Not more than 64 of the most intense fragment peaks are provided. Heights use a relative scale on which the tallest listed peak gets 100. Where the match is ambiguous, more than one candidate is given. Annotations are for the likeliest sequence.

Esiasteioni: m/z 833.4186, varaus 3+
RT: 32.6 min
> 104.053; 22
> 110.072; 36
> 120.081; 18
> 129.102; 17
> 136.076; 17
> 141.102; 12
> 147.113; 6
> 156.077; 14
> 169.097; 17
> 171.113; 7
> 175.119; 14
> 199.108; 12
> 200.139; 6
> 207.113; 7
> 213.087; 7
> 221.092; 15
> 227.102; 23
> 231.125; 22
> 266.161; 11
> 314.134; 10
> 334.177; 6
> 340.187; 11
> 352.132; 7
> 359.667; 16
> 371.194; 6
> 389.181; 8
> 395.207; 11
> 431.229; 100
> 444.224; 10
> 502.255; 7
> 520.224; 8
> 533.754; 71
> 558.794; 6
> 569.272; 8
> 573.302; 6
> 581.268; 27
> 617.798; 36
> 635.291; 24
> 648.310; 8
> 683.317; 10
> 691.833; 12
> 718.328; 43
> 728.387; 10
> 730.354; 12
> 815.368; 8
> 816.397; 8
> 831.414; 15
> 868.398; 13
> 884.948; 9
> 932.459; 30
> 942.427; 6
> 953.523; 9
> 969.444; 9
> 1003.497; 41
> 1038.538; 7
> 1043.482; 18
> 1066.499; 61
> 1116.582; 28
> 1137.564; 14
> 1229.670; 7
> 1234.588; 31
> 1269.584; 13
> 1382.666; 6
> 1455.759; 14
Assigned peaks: 175.119 = y1 +R; 395.207 = y3 +GY; 581.268 = y5 +GE; 718.328 = y6 +H; 359.667 = y6(2+); 831.414 = y7 +I; 932.459 = y8 +T; 1003.497 = y9 +A; 502.255 = y9(2+); 1116.582 = y10 +I; 558.794 = y10(2+); 1229.670 = y11 +I; 1455.759 = y13 +PE; 728.387 = y13(2+); 884.948 = y16(2+) +PDT; 266.161 = b2 +KH; 730.354 = b6; 942.427 = b8 +PD; 1043.482 = b9 +T; 1269.584 = b11 +PE; 635.291 = b11(2+); 1382.666 = b12 +I; 691.833 = b12(2+); 683.317 = b12-NH3(2+); 171.113 = int(TP-CO); 199.108 = int(TP); 213.087 = int(PD); 221.092 = int(GY); 227.102 = int(PE); 314.134 = int(TPD); 340.187 = int(PEI); 110.072 = immonium H; 120.081 = immonium F; 136.076 = immonium Y
Ranked matches:
1) KHFESTPDTPEIIATIHGEGYR (0.99)
PTMs: none
Elemental formula: C111H168N30O36
Calculated monoisotopic mass: 2497.2238 Da
Cleavages seen: 13 of 21
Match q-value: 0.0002
Precursor neutral mass: 2497.234 Da
Order taken from the database: K1-H2, F3-T6, P7-D8, P10-E11, G18-E19, G20-Y21

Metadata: Proteins were proteolysed with trypsin. Run on Q Exactive.